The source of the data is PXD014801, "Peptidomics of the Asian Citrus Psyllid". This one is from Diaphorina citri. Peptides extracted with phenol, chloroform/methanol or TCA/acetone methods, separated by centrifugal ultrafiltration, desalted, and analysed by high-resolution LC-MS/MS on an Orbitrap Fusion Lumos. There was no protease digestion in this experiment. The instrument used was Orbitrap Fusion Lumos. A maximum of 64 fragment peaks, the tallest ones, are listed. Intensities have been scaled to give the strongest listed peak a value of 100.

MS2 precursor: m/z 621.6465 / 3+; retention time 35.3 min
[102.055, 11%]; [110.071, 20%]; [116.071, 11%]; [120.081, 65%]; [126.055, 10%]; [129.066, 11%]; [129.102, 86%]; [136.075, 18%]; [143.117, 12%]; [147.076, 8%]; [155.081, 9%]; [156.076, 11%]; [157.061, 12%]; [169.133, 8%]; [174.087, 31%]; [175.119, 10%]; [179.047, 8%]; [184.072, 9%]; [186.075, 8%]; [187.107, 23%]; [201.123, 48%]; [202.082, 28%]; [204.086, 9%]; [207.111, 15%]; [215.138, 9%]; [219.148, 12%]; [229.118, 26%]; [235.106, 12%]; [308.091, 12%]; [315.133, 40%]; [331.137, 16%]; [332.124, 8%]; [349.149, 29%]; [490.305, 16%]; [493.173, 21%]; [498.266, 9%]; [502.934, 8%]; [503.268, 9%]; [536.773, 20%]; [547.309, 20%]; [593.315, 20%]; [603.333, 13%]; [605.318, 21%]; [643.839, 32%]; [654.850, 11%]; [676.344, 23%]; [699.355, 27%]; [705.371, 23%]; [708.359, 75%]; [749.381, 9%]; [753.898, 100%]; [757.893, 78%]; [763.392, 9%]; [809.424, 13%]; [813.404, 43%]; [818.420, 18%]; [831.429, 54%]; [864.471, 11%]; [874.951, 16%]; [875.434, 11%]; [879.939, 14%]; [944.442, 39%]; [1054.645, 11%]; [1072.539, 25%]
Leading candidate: NSFVETIKMHEQRIM - very strong, 99%
Mods: none | Elemental formula: C80H131N23O24S2 | Calculated monoisotopic mass: 1861.9179 Da | Error: -0.1 ppm | Bonds covered: 10 of 14 | Taxon: Diaphorina citri
Interpreted peaks: 757.893 = y12++, 708.359 = y11++, 120.081 = F immonium, 831.429 = y13++, 201.123 = int VE-CO, 813.404 = y6+, 944.442 = y7+, 643.839 = y10++, 174.087 = a2+, 349.149 = b3+, 202.082 = b2+, 699.355 = y11-H2O++, 229.118 = int VE, 1072.539 = y8+, 676.344 = y5+, 593.315 = y9++, 536.773 = y8++, 110.071 = H immonium, 874.951 = y14++, 331.137 = b3-H2O+, 207.111 = int SF-CO, 235.106 = int SF, 102.055 = E immonium, 184.072 = b2-H2O+, 749.381 = y12-NH3++, 215.138 = int TI, 332.124 = b3-NH3+